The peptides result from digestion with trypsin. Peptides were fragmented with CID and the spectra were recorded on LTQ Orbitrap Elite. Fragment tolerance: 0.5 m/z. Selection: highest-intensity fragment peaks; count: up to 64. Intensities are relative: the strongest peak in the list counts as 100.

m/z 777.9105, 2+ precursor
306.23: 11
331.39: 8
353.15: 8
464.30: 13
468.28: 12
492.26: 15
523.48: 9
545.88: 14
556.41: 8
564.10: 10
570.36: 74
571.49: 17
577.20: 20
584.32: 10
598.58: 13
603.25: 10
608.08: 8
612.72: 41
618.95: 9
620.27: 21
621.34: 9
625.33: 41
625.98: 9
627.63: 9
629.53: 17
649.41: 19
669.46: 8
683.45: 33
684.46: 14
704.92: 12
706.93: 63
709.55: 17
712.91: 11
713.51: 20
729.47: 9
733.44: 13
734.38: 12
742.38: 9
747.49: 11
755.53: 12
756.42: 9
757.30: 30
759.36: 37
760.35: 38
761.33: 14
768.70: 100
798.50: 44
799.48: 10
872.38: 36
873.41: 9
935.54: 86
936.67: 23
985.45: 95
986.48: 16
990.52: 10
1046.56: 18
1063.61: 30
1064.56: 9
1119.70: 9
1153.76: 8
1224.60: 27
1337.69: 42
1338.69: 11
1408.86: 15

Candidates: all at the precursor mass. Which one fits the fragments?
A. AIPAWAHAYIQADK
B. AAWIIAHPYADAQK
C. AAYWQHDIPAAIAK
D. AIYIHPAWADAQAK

Choice C (AAYWQHDIPAAIAK). Compare the matched b and y ions: 5 for A, 5 for B, 24 for C and 7 for D.

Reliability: 0.99
Annotation: 768.70 parent-H2O++ | 985.45 b8+ | 935.54 y9+ | 570.36 y6+ | 706.93 y12++ | 798.50 y8+ | 1337.69 b12+ | 625.33 y11++ | 612.72 b11++ | 872.38 b7+ | 683.45 y7+ | 1063.61 y10+ | 757.30 b6+ | 1224.60 b11+ | 936.67 y9+ isotope | 620.27 b5+ | 1046.56 y10-NH3+ | 571.49 y6+ isotope | 986.48 b8+ isotope | 492.26 b4+ | 684.46 y7+ isotope | 464.30 a4+ | 468.28 y9++ | 1338.69 b12+ isotope | 306.23 b3+ | 799.48 y8+ isotope | 603.25 b5-NH3+ | 1064.56 y10+ isotope | 873.41 b7+ isotope | 621.34 b5+ isotope | 742.38 y13++ | 669.46 b12++